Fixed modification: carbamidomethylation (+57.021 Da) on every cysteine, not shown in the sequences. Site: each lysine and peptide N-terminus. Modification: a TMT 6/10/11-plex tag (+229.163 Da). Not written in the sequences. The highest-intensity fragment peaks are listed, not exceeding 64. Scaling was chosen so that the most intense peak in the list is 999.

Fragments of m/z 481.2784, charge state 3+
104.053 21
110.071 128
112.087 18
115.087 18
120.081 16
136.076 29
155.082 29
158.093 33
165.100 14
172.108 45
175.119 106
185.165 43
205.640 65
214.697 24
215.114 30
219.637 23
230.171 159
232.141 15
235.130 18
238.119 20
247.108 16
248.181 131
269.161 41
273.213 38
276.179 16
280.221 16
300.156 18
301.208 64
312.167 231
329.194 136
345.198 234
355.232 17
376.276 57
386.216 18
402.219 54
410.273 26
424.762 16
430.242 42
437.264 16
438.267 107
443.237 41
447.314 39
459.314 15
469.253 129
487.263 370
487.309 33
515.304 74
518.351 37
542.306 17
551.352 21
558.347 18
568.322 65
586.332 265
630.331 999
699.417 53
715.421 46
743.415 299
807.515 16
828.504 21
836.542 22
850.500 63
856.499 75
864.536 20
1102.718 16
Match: N[Deamidated]GIDILVGTPGR
How sure: 0.99
Monoisotopic mass: 1440.8139 Da | Mass error: -0.4 ppm | Share of listed intensity explained: 72% | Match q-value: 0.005 | Observed mass: 1440.813 Da | Stretches of unproven order: none
Explained peaks:
* 175.119 = y1
* 232.141 = y2
* 329.194 = y3
* 165.100 = y3^2
* 430.242 = y4
* 487.263 = y5
* 586.332 = y6
* 699.417 = y7
* 345.198 = b1
* 402.219 = b2
* 515.304 = b3
* 630.331 = b4
* 743.415 = b5
* 856.499 = b6
* 158.093 = y1-NH3
* 215.114 = y2-NH3
* 312.167 = y3-NH3
* 469.253 = y5-H2O
* 235.130 = y5-H2O^2
* 568.322 = y6-H2O
* 487.309 = a3
* 715.421 = a5
* 828.504 = a6
* 155.082 = internal PG
* 112.087 = immonium R-NH3
* 230.171 = cleaved tag

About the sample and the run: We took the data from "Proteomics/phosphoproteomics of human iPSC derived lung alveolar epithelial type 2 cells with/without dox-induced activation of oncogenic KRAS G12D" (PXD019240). Sample from Homo sapiens. Sample conditions: strain: iPSC line with NKX2-1 GFP and SFTPC tdTomato reporters; material: iPSC-derived alveolar epithelial type 2 cells; genotype: doxycycline-inducible KRAS G12D in AAVS1; extract: whole proteome; tmt mix: doxycycline vs vehicle. Proteins were subjected to digestion with trypsin. Instrument for these spectra: Q Exactive HF-X. Fragment peaks have been charge-reduced to 1+ wherever their charge could be determined.